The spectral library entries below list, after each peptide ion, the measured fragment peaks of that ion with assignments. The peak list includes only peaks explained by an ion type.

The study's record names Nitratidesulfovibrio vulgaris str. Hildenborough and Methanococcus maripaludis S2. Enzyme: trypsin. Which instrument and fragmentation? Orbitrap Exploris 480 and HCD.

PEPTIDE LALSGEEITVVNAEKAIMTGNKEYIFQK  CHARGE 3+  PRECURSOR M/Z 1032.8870
129.102  16 [y1-H2O]
147.113  8 [y1]
157.134  36 [a2]
173.129  8 [int LS-CO]
185.129  80 [b2]
201.124  17 [int LS]
258.145  12 [y2-NH3]
272.160  9 [int ALS]
274.103  9 [int SGE]
275.172  11 [y2]
298.213  22 [b3]
311.172  8 [int AEK-H2O]
329.183  7 [int AEK]
367.236  8 [b4-H2O]
385.247  13 [b4]
387.190  9 [int LSGE]
403.146  14 [int SGEE]
422.242  33 [y3]
535.326  11 [y4]
571.311  10 [b6]
682.344  11 [b7-H2O]
700.353  30 [b7]
813.443  18 [b8]
827.434  9 [y6]
933.811  10 [y25(3+)]
935.998  7 [y16(2+)]
971.512  17 [y26(3+)]
993.014  21 [y17(2+)]
995.533  12 [b10-H2O]
1042.552  44 [y18(2+)]
1092.092  31 [y19(2+)]
1126.595  16 [y9]
1133.596  8 [y20-H2O(2+)]
1142.607  100 [y20(2+)]
1190.635  7 [y21-NH3(2+)]
1199.151  43 [y21(2+)]
1227.635  18 [y10]
1255.146  12 [y22-NH3(2+)]
1263.674  43 [y22(2+)]
1328.193  22 [y23(2+)]
1348.201  11 [y24-NH3(2+)]
1356.710  47 [y24(2+)]
1391.717  16 [y25-NH3(2+)]
1400.225  67 [y25(2+)]
1456.767  15 [y26(2+)]
1471.757  9 [y12]
1542.800  11 [y13]
Match confidence: high, 99%

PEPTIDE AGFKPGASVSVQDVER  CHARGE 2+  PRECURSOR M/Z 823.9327
120.081  9 [imm. F]
155.083  3 [int PG]
175.120  3 [y1]
226.120  4 [int PGA]
226.156  1 [int KP]
276.135  3 [b3]
276.172  12 [int FK]
333.194  1 [int GFK]
386.220  2 [b4-H2O]
403.231  5 [y3]
404.232  5 [b4]
501.286  3 [b5]
518.258  1 [y4]
622.320  7 [y12(2+)]
629.345  2 [b7]
646.320  1 [y5]
677.857  1 [y13-NH3(2+)]
686.369  12 [y13(2+)]
745.385  1 [y6]
788.411  1 [y15(2+)]
814.932  5 [p-H2O(2+)]
832.421  6 [y7]
931.494  3 [y8]
1018.518  7 [y9]
1089.554  2 [y10]
1146.579  7 [y11]
1225.615  2 [y12-H2O]
1226.618  2 [b13-H2O]
1243.633  100 [y12]
Match confidence: high, 99%